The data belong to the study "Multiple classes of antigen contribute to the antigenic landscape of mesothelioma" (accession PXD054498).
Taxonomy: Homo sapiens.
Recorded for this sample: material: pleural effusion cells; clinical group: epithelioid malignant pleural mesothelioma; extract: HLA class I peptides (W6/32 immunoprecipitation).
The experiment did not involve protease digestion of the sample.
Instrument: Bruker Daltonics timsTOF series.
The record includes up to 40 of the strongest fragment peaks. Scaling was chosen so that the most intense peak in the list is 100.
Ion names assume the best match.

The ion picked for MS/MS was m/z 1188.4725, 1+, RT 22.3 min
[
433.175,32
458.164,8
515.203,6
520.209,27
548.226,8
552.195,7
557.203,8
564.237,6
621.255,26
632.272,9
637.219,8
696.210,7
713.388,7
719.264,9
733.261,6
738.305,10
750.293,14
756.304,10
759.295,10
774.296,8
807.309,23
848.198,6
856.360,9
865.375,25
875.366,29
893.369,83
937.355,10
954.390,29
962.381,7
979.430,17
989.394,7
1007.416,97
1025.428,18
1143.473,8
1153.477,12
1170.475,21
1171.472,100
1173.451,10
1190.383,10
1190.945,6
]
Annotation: 433.18 (y3+), 520.21 (y4+), 621.26 (y5+), 733.26 (y6-NH3+), 738.31 (b7-H2O+), 750.29 (y6+), 756.30 (b7+), 807.31 (y7+), 865.38 (a8+), 875.37 (b8-H2O+), 893.37 (b8+), 937.36 (y8-NH3+), 954.39 (y8+), 989.39 (b9-H2O+), 1007.42 (b9+), 1170.48 (parent-H2O+), 1171.47 (parent-NH3+)
Ranked matches:
1. SFFGETSHNY, probability 90%
Modifications: none
Elemental formula: C54H69N13O18
Bonds covered: 8 of 9
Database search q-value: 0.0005
Protein match: Matrin-3 (MATR3, P43243)
Residues: 234-243
Measured neutral mass: 1187.465 Da
Residues whose order the peaks leave open: S1-F2